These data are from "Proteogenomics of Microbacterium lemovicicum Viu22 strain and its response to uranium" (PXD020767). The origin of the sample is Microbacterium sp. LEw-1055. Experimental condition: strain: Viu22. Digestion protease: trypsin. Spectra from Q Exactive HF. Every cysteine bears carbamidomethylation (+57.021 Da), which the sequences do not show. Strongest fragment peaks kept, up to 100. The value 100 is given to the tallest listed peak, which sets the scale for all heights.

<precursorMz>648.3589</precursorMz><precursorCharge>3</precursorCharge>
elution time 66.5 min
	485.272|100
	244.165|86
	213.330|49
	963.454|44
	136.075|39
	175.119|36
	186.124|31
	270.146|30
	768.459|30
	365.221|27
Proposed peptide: GKPATLVTVLGGNYSPGSPK
Confidence: strong
Molecular formula: C87H143N23O27
Calculated mass: 1942.0524 Da
Mass error: +1.3 ppm
Share of listed intensity explained: 76%
Backbone bonds with an ion: 5 of 19
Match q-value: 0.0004
Precursor neutral mass: 1942.055 Da
Order not fixed by the main ion series: G1-K2, P3-T8, V9-L10, G11-S15, P16-S18, P19-K20
Labelled peaks: 136.075 -> imm Y; 186.124 -> b(2)+; 244.165 -> y(2)+; 270.146 -> internal-PAT; 485.272 -> y(5)+; 768.459 -> b(8)+; 963.454 -> y(10)+